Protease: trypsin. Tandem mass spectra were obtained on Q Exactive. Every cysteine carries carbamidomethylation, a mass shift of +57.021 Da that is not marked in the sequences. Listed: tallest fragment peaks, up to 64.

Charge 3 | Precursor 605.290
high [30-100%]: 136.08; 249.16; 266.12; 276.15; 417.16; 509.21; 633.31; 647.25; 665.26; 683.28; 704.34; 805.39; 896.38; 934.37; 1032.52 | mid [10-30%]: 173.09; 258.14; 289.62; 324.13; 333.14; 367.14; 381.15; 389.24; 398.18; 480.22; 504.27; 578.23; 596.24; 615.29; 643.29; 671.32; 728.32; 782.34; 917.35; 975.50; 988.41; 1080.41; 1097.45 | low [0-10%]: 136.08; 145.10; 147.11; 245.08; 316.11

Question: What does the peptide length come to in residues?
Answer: Number of residues: 17.

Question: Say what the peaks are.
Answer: y1 +K = 147.11 | y2 +E = 276.15 | y3 +I = 389.24 | y4 +D = 504.27 | y5 +E = 633.31 | y6 +A = 704.34 | y7 +T = 805.39 | y9 +GL = 975.50 | y10 +G = 1032.52 | b2 +HQ = 266.12 | b3 +D = 381.15 | b4 +Q = 509.21 | b5 +S = 596.24 | b6 +S = 683.28 | b7 +V = 782.34 | b9 +GG = 896.38 | y2-H2O = 258.14 | y5-H2O = 615.29 | b5-H2O = 578.23 | b5-H2O^2 = 289.62 | b6-H2O = 665.26 | b6-H2O^2 = 333.14 | int. TA-CO = 145.10 | int. TA = 173.09 | int. ED = 245.08 | int. AED = 316.11 | int. TAED = 417.16

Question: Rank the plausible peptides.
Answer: HQDQSSVGGLTAEDIEK, probability 0.99

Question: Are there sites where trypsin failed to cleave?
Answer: None were missed.

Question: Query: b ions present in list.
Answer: b2, b3, b4, b5, b6, b7 and b9.

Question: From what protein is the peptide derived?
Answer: Atypical kinase COQ8A, mitochondrial (Coq8a, Q60936), residues 161 to 177.